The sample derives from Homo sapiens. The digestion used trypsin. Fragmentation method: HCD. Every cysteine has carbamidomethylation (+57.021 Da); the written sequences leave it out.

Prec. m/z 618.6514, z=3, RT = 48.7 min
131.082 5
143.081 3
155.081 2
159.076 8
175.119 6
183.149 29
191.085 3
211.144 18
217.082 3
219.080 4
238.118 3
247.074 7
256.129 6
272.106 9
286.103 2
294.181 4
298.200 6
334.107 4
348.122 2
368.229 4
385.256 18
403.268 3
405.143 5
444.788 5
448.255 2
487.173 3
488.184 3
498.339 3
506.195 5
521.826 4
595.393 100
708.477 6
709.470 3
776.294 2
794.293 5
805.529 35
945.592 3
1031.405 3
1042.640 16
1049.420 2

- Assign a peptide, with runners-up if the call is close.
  {"ASMN(+0.98)TSSNPGTPLPLPLR": "99%"}

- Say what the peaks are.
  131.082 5 a2
143.081 3 unassigned
155.081 2 internal PG
159.076 8 b2
175.119 6 y1
183.149 29 internal PL-CO
191.085 3 internal SM-CO
211.144 18 internal PL
217.082 3 internal N(+0.98)T
219.080 4 internal SM
238.118 3 internal PGT-H2O
247.074 7 internal MN(+0.98)
256.129 6 internal PGT
272.106 9 b3-H2O
286.103 2 unassigned
294.181 4 unassigned
298.200 6 y5^2
334.107 4 internal SMN(+0.98)
348.122 2 internal MN(+0.98)T
368.229 4 y3-NH3
385.256 18 y3
403.268 3 y7^2
405.143 5 b4
444.788 5 y8-H2O^2
448.255 2 unassigned
487.173 3 unassigned
488.184 3 b5-H2O
498.339 3 y4
506.195 5 b5
521.826 4 y10-H2O^2
595.393 100 y5
708.477 6 y6
709.470 3 unassigned
776.294 2 b8-H2O
794.293 5 b8
805.529 35 y7
945.592 3 y9-H2O
1031.405 3 b11-H2O
1042.640 16 y10-H2O
1049.420 2 b11

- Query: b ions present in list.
  b2, b4, b5, b8 and b11.